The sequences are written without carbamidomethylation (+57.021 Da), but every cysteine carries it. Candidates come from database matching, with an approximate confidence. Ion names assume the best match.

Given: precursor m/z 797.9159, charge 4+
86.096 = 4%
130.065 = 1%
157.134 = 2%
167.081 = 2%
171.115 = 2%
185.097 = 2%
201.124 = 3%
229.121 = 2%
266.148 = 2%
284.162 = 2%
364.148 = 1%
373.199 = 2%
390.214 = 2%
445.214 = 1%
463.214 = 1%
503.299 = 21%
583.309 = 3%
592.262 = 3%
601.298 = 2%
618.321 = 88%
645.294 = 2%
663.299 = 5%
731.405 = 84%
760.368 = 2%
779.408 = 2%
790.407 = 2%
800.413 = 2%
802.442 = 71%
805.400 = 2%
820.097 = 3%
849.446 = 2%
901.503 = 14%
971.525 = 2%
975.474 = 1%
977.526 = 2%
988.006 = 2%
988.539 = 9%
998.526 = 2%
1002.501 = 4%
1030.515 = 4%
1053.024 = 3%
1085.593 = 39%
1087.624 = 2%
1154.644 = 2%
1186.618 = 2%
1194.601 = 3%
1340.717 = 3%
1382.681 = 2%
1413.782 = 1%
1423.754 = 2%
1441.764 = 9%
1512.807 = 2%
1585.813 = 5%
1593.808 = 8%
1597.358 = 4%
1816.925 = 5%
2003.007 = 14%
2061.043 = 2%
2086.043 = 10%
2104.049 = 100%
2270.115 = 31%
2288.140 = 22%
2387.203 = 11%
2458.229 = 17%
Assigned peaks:
immonium L/I: 86.096
a(2)+: 201.124
b(2)+: 229.121
internal PSV-H2O: 266.148
internal PSV: 284.162
internal SFE: 364.148
y(3)+: 390.214
b(4)-H2O+: 445.214
b(4)+: 463.214
y(4)+: 503.299
internal PSVALD: 583.309
b(5)+: 592.262
y(5)-NH3+: 601.298
y(5)+: 618.321
b(6)-H2O+: 645.294
b(6)+: 663.299
y(6)+: 731.405
y(7)+: 802.442
b(22)+++: 820.097
y(8)+: 901.503
y(9)-NH3+: 971.525
b(9)+: 975.474
y(9)+: 988.539
y(10)+: 1085.593
b(16)+: 1816.925
b(17)+: 2003.007
b(18)-H2O+: 2086.043
b(18)+: 2104.049
b(20)-H2O+: 2270.115
b(20)+: 2288.140
b(21)+: 2387.203
b(22)+: 2458.229
Call: DLSFEAPKSPAIFRQEWTPSVALDLNTR, near certain, 99%
Bond coverage: 15 of 27; Residues whose order the peaks leave open: D1-L2, S3-F4, P7-S9, P10-E16, N26-R28

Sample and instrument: Species of origin: Pseudomonas fluorescens. The sample: material: cells; medium: BHI broth; time: 24 h growth; extract: whole-cell lysate, tryptic digest. Protein digestion was performed with trypsin. Instrument for these spectra: TripleTOF 6600.